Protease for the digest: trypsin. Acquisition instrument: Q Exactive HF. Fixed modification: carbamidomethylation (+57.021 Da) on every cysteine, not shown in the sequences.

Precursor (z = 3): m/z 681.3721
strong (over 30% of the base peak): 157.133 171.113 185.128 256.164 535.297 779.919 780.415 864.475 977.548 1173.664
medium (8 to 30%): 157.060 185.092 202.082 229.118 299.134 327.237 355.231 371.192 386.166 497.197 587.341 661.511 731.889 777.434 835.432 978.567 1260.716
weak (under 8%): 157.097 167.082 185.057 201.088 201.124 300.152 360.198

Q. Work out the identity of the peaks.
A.
  535.297 y5+
  777.434 y8+
  864.475 y9+
  977.548 y10+
  1173.664 y12+
  587.341 y12++
  1260.716 y13+
  779.919 y16++
  185.128 b2+
  256.164 b3+
  355.231 b4+
  835.432 y17-H2O++
  157.133 a2+
  327.237 a4+
  157.097 internal PS-CO
  167.082 internal PS-H2O
  171.113 internal AV
  185.092 internal PS
  201.124 internal LS
  202.082 internal SN
  229.118 internal VE
  299.134 internal PSN
  300.152 internal AVE
  386.166 internal PSNS
  780.415 y16++ M+1

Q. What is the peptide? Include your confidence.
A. AIAVEPSNSPVLSGGKPGPHK, probability 99%

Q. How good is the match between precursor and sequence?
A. Error in ppm: -0.6 (calculated m/z 681.3725).

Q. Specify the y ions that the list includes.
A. y5, y8, y9, y10, y12, y13 and y16.